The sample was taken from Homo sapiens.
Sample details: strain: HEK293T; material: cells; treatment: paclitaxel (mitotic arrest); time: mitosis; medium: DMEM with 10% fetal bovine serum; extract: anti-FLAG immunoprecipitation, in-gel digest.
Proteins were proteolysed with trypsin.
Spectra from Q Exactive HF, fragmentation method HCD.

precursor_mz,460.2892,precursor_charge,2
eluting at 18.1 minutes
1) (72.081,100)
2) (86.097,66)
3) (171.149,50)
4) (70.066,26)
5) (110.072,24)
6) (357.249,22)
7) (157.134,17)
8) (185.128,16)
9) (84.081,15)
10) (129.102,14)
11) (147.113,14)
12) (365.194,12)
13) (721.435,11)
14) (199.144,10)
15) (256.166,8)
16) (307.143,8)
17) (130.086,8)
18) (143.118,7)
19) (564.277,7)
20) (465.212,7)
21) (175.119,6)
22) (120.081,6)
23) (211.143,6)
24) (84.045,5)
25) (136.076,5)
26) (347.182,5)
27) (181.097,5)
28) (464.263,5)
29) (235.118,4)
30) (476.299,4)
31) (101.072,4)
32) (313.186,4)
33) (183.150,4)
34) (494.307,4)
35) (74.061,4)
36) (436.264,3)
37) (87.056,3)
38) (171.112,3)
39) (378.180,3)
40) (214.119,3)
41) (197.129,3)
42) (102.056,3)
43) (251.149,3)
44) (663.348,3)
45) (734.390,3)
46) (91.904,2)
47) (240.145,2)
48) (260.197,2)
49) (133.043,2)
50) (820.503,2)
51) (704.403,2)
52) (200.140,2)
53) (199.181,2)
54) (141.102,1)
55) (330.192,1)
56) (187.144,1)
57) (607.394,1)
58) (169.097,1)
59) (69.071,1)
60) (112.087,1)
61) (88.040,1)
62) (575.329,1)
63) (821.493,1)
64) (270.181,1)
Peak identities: 72.081 [V immonium], 86.097 [L/I immonium], 171.149 [a2], 70.066 [P immonium], 110.072 [H immonium], 357.249 [y3], 84.081 [K-NH3 immonium], 129.102 [y1-H2O], 147.113 [y1], 365.194 [NLH internal], 721.435 [y6], 199.144 [b2], 130.086 [y1-NH3], 211.143 [PL internal], 464.263 [VNLH internal], 235.118 [HP internal], 476.299 [y4-H2O], 313.186 [b3], 183.150 [PL-CO internal], 494.307 [y4], 87.056 [N immonium], 214.119 [VN internal], 251.149 [LH internal], 260.197 [y2], 820.503 [y7], 704.403 [y6-NH3], 607.394 [y5]
Candidate peptides:
1. VVNLHPLK (almost certain)
Error: -1.3 ppm | Source protein: General transcription factor 3C polypeptide 1 (GTF3C1, Q12789) | Residues: 522-529 | Protein's organism: Homo sapiens | Neutral mass: 918.564 Da | Order not fixed by the main ion series: none